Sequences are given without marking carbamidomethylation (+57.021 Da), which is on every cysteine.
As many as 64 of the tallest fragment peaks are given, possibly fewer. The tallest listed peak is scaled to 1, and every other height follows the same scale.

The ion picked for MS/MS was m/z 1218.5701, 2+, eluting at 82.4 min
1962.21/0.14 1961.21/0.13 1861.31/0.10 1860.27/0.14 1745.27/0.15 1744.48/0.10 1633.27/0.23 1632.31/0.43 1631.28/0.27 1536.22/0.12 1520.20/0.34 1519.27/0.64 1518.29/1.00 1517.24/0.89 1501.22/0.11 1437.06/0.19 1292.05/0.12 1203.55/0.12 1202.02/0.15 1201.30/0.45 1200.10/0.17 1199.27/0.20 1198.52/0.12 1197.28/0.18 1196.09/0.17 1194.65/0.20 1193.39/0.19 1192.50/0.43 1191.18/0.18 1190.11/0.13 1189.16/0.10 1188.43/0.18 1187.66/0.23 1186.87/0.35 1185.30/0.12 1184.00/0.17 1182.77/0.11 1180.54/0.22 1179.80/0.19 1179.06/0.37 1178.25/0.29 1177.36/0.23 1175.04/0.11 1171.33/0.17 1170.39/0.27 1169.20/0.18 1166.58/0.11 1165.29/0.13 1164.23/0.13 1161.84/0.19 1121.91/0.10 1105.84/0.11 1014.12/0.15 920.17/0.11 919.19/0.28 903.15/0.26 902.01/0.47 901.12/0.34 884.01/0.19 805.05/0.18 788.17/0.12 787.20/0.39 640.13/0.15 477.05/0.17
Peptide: SM(+15.99)QLTDLNPQDYLNFYCLGK
Estimated confidence: confident
PTMs: oxidation on M2
Molecular formula: C107H162N26O35S2
Calculated monoisotopic mass: 2435.1137 Da
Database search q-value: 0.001
Precursor neutral mass: 2435.126 Da
Order not shown by the fragments: M2-D6, P9-D11, C17-K20
Fragment annotation: 1517.24: y12; 902.01: b8-NH3; 787.20: y6; 901.12: y7; 919.19: b8; 1631.28: y13 or b14-H2O; 903.15: b8-NH3 isotope; 1177.36: y9; 805.05: b7; 477.05: y4; 640.13: y5; 1014.12: y8; 1175.04: y19++; 920.17: b8 isotope; 1744.48: y14

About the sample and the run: Digestion was done with trypsin. Fragmentation | CID. Low-resolution MS/MS; allow 0.5 m/z on fragment masses.